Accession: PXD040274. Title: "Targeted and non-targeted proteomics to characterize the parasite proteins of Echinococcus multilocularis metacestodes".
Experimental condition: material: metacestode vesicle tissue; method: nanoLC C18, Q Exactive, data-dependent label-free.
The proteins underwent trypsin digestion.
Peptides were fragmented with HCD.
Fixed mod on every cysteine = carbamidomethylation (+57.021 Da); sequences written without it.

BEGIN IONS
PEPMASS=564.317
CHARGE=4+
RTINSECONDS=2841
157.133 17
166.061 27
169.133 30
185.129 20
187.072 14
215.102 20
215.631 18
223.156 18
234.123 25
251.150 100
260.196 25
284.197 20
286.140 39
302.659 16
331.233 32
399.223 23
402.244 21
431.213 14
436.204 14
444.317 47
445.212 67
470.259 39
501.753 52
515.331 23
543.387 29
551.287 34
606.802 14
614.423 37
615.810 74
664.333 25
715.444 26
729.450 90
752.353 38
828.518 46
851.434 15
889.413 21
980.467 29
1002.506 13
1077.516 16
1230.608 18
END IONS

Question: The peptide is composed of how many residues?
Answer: The peptide is 21 residues long.

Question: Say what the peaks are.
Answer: 157.133 -> internal LA-CO, 185.129 -> internal LA, 187.072 -> internal AD, 215.102 -> internal VD, 223.156 -> a2+, 251.150 -> b2+, 260.196 -> y2+, 284.197 -> internal AVL, 286.140 -> internal VDA, 331.233 -> y3+, 399.223 -> internal DAVL, 436.204 -> b8-H2O++, 444.317 -> y4+, 445.212 -> b8++, 501.753 -> b9++, 543.387 -> y5+, 551.287 -> b10++, 606.802 -> b11-H2O++, 614.423 -> y6+, 615.810 -> b11++, 664.333 -> b12++, 729.450 -> y7+, 752.353 -> b7+, 828.518 -> y8+, 889.413 -> b8+, 1002.506 -> b9+, 1230.608 -> b11+

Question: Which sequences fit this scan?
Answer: LHSDLADHLVEPVVDAVLAIK [0.99]

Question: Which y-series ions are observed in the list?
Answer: y2, y3, y4, y5, y6, y7 and y8.

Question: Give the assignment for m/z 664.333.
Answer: m/z 664.333 is assigned as b12++, that is, the first 12 residues (LHSDLADHLVEP), charge 2+.

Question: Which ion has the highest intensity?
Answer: At m/z 251.150: b2+, corresponding to the first 2 residues (LH), charge 1+.